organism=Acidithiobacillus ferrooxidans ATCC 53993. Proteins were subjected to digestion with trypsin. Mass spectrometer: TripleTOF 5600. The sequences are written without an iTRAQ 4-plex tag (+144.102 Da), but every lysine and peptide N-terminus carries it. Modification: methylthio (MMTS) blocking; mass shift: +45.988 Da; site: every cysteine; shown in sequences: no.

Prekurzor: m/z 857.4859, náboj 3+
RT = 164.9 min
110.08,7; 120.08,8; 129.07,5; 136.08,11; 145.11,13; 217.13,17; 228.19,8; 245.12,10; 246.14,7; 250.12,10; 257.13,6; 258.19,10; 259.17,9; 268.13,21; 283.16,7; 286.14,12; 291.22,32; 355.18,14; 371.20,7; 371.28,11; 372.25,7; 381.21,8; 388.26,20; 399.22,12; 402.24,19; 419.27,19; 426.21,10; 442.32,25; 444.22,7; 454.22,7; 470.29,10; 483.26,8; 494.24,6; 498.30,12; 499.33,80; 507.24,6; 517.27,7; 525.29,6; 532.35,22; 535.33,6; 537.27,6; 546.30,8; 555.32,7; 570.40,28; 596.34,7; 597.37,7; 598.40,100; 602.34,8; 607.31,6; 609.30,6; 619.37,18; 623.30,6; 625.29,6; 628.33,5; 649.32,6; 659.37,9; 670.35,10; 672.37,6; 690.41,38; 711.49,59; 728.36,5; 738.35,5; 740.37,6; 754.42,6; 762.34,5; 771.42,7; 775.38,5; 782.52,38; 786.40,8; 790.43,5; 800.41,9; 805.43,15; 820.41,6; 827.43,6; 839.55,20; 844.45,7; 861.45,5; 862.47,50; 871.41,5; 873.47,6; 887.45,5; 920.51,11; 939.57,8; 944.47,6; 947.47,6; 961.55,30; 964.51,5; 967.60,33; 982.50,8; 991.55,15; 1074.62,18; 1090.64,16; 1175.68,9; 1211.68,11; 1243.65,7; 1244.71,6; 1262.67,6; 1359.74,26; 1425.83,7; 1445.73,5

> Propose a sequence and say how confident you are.
LLAGVLAGQPFPSTLVGDASLQK (almost certain)

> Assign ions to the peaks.
m/z 258.19: b1
m/z 268.13: internal-PST-H2O
m/z 286.14: internal-PST
m/z 291.22: y1
m/z 371.28: b2
m/z 399.22: internal-PSTL
m/z 402.24: y2-NH3
m/z 419.27: y2
m/z 442.32: b3
m/z 499.33: b4
m/z 598.40: b5
m/z 690.41: y5
m/z 711.49: b6
m/z 782.52: b7
m/z 839.55: b8
m/z 862.47: y7
m/z 961.55: y8
m/z 967.60: b9
m/z 1074.62: y9
m/z 1175.68: y10
m/z 1244.71: y11-H2O
m/z 1359.74: y12

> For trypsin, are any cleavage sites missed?
Missed sites: 0.

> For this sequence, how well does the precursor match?
Against the calculated m/z of 857.4980, the error is -14.2 ppm.

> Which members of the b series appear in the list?
b1, b2, b3, b4, b5, b6, b7, b8 and b9.

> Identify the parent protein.
3-phosphoshikimate 1-carboxyvinyltransferase (aroA, B5EQ20), residues 100 to 122.